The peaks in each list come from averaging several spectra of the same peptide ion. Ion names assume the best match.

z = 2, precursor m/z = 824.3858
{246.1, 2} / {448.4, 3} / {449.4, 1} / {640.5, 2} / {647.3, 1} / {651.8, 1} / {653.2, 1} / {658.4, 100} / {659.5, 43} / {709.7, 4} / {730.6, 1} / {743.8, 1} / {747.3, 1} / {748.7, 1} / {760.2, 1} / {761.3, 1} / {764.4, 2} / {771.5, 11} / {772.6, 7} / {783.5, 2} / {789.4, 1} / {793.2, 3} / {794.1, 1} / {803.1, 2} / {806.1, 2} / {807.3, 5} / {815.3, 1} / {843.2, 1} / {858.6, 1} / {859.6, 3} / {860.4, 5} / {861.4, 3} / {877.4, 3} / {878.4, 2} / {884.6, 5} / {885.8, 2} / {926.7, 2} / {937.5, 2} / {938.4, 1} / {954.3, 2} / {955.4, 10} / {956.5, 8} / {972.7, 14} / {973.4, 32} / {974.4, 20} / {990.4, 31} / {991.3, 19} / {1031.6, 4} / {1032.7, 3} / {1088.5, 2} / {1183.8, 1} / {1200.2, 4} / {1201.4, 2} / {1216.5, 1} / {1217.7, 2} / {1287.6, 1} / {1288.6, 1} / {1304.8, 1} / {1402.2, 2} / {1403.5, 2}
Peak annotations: {"448.4": "y(4)", "658.4": "y(6) +PL", "771.5": "y(7) +L", "884.6": "y(8) +L", "1031.6": "y(9) +M[Oxidation]", "709.7": "y(13)++", "877.4": "b(8)", "990.4": "b(9) +L", "1287.6": "b(12) +PLS", "640.5": "y(6)-H2O", "860.4": "b(8)-NH3", "973.4": "b(9)-NH3", "659.5": "y(6) isotope", "861.4": "b(8)-NH3 isotope", "878.4": "b(8) isotope", "974.4": "b(9)-NH3 isotope", "991.3": "b(9) isotope", "1032.7": "y(9) isotope", "1288.6": "b(12) isotope"}
Candidates, best first:
#1 DDNSGQM[Oxidation]LLPLSDAR: secure
Modified residues: oxidation on M7
Chemical formula: C66H110N20O27S
Theoretical neutral mass: 1646.7570 Da
From protein: Plectin (Plec, P30427)
Residues: 4007-4021
Order not shown by the fragments: N3-Q6, P10-L11, D13-R15

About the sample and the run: organism=Rattus norvegicus. Frag. method: CID. Fragment m/z values are accurate only to about 0.5.